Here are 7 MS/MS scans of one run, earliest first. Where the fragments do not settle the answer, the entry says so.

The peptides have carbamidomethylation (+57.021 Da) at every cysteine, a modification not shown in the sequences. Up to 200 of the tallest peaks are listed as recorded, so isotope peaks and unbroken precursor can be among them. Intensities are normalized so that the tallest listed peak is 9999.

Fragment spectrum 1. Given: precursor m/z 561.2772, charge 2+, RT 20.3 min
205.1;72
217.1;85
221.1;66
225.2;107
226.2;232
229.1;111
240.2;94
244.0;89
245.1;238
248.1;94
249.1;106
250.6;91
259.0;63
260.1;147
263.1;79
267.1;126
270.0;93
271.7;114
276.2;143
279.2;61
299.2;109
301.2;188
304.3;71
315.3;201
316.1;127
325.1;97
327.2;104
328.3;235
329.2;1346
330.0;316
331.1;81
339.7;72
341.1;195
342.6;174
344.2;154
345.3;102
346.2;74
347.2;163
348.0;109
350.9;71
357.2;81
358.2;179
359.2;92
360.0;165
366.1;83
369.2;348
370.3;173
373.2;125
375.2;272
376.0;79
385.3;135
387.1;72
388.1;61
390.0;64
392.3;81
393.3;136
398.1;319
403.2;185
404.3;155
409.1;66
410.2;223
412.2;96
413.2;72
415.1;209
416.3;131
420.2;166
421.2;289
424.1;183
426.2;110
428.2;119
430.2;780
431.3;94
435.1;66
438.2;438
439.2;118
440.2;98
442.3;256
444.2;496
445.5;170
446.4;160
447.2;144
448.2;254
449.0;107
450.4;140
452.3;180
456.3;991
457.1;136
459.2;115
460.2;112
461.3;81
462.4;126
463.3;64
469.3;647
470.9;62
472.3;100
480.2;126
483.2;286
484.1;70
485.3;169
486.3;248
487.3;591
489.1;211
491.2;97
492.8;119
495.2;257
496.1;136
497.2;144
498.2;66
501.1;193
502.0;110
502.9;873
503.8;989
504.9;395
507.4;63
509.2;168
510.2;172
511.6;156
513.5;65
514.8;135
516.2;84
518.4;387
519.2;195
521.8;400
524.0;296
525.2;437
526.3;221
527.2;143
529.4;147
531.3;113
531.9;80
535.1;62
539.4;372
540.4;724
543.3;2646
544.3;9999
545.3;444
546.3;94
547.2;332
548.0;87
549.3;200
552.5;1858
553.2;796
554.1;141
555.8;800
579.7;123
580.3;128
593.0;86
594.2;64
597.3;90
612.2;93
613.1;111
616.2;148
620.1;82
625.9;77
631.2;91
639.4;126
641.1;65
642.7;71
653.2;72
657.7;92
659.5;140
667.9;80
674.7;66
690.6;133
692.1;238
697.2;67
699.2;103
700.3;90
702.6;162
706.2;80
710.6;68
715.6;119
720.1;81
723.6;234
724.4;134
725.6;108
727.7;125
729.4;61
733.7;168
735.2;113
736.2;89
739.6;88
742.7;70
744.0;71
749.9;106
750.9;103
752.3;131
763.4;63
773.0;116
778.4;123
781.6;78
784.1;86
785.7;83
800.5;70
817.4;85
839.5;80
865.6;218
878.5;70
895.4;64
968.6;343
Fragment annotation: no ion series assigned
ID: no reliable match

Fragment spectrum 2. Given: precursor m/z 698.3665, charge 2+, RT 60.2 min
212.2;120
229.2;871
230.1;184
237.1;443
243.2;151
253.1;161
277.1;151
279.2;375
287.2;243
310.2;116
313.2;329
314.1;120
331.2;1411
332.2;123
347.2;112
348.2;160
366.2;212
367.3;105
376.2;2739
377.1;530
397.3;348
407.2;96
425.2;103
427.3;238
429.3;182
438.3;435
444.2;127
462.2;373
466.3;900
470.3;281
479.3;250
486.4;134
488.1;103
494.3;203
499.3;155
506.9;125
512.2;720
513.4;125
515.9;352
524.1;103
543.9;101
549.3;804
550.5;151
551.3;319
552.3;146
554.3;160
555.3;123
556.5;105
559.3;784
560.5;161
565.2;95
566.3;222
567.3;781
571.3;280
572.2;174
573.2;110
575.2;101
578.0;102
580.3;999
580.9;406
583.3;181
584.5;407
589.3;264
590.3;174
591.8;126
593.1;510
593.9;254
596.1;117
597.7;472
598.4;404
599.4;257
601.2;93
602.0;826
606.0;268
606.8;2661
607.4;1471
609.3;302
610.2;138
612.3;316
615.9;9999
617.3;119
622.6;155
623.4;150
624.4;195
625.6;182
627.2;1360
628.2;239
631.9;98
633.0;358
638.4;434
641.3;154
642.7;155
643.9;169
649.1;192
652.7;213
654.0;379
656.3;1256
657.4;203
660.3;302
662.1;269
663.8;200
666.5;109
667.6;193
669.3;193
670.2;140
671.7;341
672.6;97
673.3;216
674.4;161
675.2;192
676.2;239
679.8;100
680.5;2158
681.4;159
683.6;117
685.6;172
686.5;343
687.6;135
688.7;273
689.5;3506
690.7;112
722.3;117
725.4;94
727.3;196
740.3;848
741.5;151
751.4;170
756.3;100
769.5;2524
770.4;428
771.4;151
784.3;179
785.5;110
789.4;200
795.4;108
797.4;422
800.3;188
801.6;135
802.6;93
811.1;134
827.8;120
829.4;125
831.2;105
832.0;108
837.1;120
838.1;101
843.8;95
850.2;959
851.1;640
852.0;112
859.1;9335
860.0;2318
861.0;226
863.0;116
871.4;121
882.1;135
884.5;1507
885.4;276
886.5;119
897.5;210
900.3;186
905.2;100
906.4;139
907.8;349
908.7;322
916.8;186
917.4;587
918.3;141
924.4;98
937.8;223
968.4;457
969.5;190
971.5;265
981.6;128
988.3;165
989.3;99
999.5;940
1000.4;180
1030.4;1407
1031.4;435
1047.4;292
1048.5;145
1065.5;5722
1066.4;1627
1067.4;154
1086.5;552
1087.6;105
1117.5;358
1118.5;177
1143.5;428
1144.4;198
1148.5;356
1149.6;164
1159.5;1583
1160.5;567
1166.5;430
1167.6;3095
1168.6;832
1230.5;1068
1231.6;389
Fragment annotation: 397.3 is y4 | 512.2 is y5 | 897.5 is y9 | 1167.6 is y11 | 612.3 is b5 | 797.4 is b7 | 884.5 is b8 | 999.5 is b9 | 494.3 is y5-H2O | 769.5 is a7 | 971.5 is a9 | 229.2 is y2 or b2 | 689.5 is parent-H2O²⁺ | 513.4 is y5 iso1 | 885.4 is b8 iso1 | 1000.4 is b9 iso1 | 1168.6 is y11 iso1
ID: DINRLGQSDPAPL
Certainty: 90%

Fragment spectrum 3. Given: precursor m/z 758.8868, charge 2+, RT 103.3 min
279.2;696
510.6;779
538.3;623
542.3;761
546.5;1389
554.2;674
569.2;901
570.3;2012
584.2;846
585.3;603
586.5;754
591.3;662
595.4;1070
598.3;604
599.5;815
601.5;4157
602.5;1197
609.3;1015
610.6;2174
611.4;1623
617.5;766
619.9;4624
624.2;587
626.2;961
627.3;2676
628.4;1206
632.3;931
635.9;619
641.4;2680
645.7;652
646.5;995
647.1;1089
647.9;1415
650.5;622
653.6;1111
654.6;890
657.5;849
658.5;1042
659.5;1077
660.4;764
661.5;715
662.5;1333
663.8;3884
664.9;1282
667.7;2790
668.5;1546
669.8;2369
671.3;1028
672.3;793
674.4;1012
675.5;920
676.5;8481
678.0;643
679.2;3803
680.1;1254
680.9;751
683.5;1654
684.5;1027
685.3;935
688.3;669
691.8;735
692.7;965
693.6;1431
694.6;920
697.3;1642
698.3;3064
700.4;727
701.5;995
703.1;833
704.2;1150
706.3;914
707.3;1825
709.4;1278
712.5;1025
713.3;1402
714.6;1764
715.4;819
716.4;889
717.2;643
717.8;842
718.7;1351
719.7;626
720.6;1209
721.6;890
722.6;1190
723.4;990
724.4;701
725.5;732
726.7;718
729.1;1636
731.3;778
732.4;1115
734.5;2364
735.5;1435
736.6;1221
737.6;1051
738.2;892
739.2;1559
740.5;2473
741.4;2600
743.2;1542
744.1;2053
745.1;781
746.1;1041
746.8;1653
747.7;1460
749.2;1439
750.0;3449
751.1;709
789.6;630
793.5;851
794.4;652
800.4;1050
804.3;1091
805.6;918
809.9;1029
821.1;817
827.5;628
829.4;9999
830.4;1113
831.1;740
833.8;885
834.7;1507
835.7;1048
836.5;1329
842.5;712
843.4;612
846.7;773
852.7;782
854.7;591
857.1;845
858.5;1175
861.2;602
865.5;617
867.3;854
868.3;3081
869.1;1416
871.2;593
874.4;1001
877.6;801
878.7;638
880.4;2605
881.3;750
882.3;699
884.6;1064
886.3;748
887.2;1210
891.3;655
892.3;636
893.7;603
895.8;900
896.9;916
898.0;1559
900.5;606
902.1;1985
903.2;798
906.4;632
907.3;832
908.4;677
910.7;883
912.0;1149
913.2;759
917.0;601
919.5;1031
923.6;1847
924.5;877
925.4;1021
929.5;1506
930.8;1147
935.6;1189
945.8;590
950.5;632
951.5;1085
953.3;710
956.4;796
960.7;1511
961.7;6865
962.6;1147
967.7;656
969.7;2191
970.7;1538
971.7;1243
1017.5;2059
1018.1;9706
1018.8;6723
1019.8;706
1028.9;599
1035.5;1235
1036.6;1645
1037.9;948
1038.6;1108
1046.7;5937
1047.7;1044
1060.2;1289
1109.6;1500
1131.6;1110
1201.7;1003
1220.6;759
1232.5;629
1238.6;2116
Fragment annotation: 279.2 is y2 | 706.3 is y6 | 805.6 is y7 | 1201.7 is y11 | 601.5 is y11²⁺ | 584.2 is b6 | 925.4 is b9 | 1038.6 is b10 | 1109.6 is b11 | 1238.6 is b12 | 619.9 is b12²⁺ | 676.5 is b13²⁺ | 688.3 is y6-H2O | 1220.6 is b12-H2O | 750.0 is parent-H2O²⁺
ID: EGEPGNKVNLAELF
Certainty: 35%
Could also be: PREYYTLDSILF, 20%
The evidence is split between these peptides.

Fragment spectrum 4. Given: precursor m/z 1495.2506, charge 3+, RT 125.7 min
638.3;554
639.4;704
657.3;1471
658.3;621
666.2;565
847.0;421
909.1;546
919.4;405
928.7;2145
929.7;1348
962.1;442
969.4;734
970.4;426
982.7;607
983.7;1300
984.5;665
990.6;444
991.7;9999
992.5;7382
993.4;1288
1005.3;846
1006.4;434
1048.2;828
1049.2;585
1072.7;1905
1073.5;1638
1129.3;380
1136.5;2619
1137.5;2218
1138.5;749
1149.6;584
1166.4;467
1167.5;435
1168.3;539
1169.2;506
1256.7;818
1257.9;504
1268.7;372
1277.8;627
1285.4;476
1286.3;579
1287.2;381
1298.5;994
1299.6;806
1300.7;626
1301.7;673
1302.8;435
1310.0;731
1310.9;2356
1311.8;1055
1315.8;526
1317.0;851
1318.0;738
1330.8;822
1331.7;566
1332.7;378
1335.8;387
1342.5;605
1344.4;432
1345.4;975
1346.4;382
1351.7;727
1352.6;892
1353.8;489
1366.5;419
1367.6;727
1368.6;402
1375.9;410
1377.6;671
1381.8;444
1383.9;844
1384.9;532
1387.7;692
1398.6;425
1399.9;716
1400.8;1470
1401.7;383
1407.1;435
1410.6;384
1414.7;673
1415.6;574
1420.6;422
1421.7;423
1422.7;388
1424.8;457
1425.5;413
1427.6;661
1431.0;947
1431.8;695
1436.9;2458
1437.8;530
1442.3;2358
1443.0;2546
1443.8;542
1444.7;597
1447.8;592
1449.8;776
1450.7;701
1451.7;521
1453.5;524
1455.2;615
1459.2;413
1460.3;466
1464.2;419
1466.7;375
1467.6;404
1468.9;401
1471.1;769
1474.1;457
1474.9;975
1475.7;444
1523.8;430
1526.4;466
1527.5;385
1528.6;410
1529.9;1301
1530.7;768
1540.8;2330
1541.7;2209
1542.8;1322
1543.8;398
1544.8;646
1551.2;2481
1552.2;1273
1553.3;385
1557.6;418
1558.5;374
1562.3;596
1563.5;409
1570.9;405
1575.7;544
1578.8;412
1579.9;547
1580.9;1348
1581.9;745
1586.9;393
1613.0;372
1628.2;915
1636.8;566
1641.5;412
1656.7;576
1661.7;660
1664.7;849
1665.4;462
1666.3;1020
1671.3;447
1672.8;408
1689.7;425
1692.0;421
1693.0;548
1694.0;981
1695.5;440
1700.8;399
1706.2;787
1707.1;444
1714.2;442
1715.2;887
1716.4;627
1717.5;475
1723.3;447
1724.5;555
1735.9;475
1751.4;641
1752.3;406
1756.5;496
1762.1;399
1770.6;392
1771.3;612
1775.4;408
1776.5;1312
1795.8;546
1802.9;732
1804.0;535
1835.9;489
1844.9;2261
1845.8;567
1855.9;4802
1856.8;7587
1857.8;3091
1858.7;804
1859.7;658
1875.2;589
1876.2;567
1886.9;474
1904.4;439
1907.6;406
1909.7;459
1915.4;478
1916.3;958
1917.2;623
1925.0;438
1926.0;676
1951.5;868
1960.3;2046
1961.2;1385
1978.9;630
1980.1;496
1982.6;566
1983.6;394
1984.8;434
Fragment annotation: no ion series assigned
ID: unknown

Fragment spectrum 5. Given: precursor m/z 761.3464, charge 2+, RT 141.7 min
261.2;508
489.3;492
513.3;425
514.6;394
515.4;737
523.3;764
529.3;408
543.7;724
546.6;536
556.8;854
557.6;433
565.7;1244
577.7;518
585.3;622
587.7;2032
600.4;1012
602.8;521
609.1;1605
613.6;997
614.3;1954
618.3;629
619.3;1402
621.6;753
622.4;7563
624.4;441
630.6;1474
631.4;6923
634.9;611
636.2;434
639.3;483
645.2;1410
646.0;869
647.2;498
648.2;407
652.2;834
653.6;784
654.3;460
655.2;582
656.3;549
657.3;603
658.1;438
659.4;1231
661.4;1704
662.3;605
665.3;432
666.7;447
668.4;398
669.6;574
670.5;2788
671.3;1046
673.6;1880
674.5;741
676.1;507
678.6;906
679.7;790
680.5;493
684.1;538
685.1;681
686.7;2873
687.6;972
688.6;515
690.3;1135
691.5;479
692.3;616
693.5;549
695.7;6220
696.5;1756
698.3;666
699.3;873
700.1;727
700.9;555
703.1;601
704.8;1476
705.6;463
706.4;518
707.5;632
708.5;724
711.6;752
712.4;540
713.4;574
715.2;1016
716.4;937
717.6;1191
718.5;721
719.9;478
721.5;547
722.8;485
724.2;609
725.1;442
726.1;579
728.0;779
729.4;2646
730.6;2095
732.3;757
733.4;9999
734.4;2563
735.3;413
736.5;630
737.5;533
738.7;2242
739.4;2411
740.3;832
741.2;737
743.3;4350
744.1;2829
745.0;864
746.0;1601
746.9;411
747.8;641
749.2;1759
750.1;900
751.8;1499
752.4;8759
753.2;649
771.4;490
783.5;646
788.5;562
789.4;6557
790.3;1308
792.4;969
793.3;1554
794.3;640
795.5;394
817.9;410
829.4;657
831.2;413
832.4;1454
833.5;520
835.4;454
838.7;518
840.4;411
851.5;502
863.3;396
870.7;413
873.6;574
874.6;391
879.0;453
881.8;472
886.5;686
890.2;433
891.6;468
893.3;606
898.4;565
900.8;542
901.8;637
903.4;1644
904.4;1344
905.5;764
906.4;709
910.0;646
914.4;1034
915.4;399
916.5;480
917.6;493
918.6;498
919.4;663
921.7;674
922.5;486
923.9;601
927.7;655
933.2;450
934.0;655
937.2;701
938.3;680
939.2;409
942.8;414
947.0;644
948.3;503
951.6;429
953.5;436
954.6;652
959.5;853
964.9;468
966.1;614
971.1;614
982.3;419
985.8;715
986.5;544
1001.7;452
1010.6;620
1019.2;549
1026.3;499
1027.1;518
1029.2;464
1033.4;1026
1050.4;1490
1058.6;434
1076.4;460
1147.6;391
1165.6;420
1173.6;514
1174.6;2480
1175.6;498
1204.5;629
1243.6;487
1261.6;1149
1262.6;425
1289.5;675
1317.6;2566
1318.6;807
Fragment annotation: 489.3 is y4 | 618.3 is y5 | 733.4 is y6 | 832.4 is y7 | 903.4 is y8 | 1050.4 is y9 | 1165.6 is y10 | 619.3 is b5 | 690.3 is b6 | 789.4 is b7 | 1033.4 is b9 | 1204.5 is b11 | 1317.6 is b12 | 1261.6 is y11-NH3 | 771.4 is b7-H2O | 752.4 is parent-H2O²⁺ | 691.5 is b6 iso1 | 734.4 is y6 iso1 | 790.3 is b7 iso1 | 833.5 is y7 iso1 | 1262.6 is y11-NH3 iso1 | 1318.6 is b12 iso1
ID: QDIDFAVDENGLW
Certainty: 98%

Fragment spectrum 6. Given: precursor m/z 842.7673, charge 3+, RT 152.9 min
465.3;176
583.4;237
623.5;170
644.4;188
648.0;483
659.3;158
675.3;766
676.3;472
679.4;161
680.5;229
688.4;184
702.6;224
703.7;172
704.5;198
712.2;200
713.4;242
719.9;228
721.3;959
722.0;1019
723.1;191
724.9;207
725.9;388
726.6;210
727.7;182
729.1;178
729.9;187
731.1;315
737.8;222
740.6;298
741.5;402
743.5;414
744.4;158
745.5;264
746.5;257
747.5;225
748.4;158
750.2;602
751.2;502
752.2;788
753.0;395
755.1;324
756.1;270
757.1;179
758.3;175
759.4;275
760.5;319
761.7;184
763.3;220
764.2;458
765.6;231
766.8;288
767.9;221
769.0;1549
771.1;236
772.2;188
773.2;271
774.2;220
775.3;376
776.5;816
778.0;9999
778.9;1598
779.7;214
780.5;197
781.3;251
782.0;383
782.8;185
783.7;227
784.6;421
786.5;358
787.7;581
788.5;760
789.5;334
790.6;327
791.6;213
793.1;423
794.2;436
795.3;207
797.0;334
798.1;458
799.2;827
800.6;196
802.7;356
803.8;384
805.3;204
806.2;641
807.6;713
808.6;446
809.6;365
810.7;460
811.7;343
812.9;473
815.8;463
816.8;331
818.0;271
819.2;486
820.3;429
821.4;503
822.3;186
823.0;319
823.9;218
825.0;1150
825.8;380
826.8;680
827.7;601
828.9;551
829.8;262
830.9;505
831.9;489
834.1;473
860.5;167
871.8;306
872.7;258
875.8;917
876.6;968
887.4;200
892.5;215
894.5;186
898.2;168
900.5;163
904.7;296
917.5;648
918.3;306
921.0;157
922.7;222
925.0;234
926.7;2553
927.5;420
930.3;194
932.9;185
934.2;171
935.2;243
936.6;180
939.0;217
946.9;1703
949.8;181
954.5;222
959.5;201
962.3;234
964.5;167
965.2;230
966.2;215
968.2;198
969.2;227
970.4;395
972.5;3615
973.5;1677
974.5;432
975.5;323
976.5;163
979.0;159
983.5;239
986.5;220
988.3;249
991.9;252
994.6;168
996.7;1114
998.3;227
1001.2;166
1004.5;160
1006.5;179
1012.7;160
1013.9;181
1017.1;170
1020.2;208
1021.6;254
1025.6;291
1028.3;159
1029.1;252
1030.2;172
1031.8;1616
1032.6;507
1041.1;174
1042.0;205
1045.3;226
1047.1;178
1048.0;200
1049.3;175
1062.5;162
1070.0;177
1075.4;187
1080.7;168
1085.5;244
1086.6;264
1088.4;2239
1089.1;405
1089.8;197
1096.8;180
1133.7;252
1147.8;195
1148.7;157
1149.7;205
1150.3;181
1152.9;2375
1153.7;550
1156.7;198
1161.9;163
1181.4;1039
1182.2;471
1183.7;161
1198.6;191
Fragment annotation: 776.5 is y7 | 972.5 is y9 | 721.3 is b13²⁺ | 778.0 is b14²⁺ | 926.7 is b17²⁺ | 1031.8 is b19²⁺ | 1088.4 is b20²⁺ | 1152.9 is b21²⁺ | 1181.4 is b22²⁺ | 769.0 is b14-H2O²⁺ or b21³⁺ | 875.8 is b16²⁺ or y8 | 973.5 is y9 iso1
ID: AHGERAELATEEFLPVTPILEGF
Certainty: 99%

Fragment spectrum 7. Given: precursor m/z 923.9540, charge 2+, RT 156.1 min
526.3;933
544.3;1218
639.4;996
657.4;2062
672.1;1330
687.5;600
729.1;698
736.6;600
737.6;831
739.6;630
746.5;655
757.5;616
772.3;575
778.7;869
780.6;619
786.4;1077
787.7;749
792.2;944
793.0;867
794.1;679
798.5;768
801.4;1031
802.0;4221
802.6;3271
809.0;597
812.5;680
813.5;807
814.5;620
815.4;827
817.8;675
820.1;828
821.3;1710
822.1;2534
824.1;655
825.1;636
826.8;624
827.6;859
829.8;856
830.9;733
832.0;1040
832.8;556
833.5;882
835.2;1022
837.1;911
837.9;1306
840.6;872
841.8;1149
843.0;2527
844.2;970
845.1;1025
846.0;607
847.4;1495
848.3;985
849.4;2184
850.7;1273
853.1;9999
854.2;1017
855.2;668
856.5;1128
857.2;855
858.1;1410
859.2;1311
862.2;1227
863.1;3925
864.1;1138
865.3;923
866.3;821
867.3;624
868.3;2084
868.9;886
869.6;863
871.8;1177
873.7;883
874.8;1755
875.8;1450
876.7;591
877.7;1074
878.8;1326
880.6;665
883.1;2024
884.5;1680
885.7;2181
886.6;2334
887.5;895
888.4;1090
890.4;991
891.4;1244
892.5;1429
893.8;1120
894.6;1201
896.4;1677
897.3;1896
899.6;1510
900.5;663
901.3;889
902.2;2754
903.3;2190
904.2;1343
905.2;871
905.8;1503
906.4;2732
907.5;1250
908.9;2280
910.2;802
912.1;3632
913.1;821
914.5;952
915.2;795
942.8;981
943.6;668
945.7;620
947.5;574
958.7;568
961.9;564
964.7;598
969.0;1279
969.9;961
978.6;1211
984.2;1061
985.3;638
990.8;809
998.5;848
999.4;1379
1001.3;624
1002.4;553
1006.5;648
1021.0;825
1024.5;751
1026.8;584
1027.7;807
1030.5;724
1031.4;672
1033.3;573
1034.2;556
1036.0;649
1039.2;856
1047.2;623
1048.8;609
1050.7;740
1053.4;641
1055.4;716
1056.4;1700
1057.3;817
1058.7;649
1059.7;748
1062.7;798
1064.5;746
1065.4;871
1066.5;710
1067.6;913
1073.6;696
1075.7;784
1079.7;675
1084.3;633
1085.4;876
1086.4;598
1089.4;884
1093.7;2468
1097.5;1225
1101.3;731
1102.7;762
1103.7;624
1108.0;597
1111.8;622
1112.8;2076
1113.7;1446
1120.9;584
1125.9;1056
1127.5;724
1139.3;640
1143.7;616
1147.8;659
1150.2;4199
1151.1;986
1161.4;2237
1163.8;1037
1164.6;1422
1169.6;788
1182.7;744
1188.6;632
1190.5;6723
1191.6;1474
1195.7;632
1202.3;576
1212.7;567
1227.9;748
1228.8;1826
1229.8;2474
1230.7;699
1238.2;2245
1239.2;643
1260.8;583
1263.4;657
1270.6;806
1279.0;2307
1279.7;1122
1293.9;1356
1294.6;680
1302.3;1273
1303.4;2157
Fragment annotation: 863.1 is y8 | 1190.5 is y11 | 1303.4 is y12 | 544.3 is b5 | 657.4 is b6 | 869.6 is b8 | 1097.5 is b10 | 526.3 is b5-H2O | 639.4 is b6-H2O | 864.1 is y8 iso1 | 1191.6 is y11 iso1
ID: SMVILLPDDIEDESTGL
Certainty: 65%

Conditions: Species: Homo sapiens. enzyme=chymotrypsin. The peptide ions were fragmented by CID. Expect fragment mass errors of up to 0.5 m/z.